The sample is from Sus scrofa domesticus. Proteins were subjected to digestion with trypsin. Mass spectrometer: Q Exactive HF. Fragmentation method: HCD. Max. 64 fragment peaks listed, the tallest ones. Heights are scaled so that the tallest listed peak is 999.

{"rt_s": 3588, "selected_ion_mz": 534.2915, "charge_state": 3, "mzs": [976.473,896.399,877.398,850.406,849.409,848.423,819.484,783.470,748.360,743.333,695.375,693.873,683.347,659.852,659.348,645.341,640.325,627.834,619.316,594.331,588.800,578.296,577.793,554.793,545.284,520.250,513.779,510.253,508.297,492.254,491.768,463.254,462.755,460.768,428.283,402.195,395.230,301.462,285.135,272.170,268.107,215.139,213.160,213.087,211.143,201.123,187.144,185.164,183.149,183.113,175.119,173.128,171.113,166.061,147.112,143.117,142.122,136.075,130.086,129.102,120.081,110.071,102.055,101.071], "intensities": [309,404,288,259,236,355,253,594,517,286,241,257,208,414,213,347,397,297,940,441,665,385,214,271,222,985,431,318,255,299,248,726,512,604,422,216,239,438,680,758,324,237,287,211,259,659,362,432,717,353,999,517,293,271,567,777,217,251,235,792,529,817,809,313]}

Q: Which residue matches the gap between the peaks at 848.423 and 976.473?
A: A residue mass of 128.059, that of glutamine (Q), matches the observed gap of 128.050.

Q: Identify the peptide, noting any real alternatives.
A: ITPLSLQTQGSKGDR
Confidence: 0.99
Also possible: nothing close

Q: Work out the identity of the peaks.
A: 101.071 (imm. Q), 175.119 (y1), 187.144 (a2), 215.139 (b2), 545.284 (y10^2+), 588.800 (y11^2+), 619.316 (y6), 645.341 (y12^2+), 693.873 (y13^2+), 848.423 (y8), 976.473 (y9)

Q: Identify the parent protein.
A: Protein 4.1 (EPB41L2, A0A8D1ZM33), residues 665 to 679 (shared; other genes: 10).

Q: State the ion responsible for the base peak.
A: m/z 175.119 is due to y1, that is, the last residue (R), charge 1+.

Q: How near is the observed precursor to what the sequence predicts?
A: Calculated m/z 534.2933 implies an error of -3.3 ppm.

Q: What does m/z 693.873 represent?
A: m/z 693.873: y13^2+, the last 13 residues (PLSLQTQGSKGDR), charge 2+.